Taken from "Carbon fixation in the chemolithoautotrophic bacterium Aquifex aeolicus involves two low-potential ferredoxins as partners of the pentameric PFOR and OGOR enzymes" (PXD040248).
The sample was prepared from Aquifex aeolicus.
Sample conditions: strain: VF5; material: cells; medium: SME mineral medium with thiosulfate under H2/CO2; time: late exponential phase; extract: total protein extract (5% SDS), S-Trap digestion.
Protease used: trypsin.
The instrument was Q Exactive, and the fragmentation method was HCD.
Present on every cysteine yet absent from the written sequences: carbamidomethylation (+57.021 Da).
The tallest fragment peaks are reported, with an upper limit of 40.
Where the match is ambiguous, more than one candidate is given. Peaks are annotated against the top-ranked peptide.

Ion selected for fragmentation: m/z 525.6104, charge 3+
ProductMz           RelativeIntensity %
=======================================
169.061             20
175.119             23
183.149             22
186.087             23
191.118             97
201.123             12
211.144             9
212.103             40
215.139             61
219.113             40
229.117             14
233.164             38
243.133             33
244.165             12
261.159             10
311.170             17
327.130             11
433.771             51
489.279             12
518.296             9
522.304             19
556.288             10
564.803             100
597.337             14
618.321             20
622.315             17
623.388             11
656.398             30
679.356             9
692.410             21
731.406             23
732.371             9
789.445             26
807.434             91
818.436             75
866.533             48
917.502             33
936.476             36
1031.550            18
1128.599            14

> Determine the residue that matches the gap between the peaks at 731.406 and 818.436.
For a gap of 87.030, the match is serine (S), with residue mass 87.032.

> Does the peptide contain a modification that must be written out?
Modifications to report: none.

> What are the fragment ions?
y(10)(2+) at 564.803 | a(2) at 191.118 | y(7) at 818.436 | LE-28 internal at 215.139 | b(2) at 219.113 | PN internal at 212.103 | FL-28 internal at 233.164 | y(8) at 917.502 | LE internal at 243.133 | y(6) at 731.406 | y(1) at 175.119 | y(5) at 618.321 | y(9) at 1031.550 | y(11)(2+) at 622.315 | PNV internal at 311.170 | LD internal at 229.117 | y(10) at 1128.599 | SL internal at 201.123 | y(4) at 489.279 | DPN internal at 327.130 | FL internal at 261.159 | y(10)-17(2+) at 556.288

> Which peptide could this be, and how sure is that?
AFLDPNVSLEEGKR
Match probability: 99%

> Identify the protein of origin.
Cation efflux system (AcrB/AcrD/AcrF family) (acrD3, O66770), residues 560 to 573.